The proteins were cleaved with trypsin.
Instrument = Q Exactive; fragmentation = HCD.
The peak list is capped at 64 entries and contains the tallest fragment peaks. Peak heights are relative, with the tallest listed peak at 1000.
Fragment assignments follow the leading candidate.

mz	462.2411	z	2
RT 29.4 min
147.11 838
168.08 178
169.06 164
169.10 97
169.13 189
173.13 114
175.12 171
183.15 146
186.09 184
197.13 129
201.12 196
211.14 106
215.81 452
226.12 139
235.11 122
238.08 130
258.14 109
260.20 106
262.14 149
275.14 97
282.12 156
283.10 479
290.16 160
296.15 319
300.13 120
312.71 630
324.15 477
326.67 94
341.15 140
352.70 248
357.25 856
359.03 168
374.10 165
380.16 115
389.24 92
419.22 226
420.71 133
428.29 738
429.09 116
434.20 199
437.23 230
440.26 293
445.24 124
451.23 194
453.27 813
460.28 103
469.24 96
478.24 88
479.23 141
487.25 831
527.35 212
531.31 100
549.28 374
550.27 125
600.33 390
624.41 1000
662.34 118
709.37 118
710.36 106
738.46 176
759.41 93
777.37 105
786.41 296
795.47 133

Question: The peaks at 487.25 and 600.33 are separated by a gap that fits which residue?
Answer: gap=113.08; residue=leucine or isoleucine (L/I); residue mass=113.08

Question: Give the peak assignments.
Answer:
y_1: 147.11
y_2: 262.14
y_4: 487.25
y_5: 600.33
y_6: 786.41
b_2: 324.15
b_3: 437.23
b_5: 662.34
b_6: 777.37
y_4-H2O: 469.24
b_3-H2O: 419.22
a_2: 296.15
int PQD: 341.15

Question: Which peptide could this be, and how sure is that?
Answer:
1. HWLPQDK (prob. 0.99)

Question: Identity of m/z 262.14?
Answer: At m/z 262.14 the ion is y_2, which denotes the last 2 residues (DK), charge 1+.

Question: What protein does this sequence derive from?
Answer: DnaJ heat shock protein family (Hsp40) member A4 (DNAJA4, F1N6Q0), residues 515 to 521.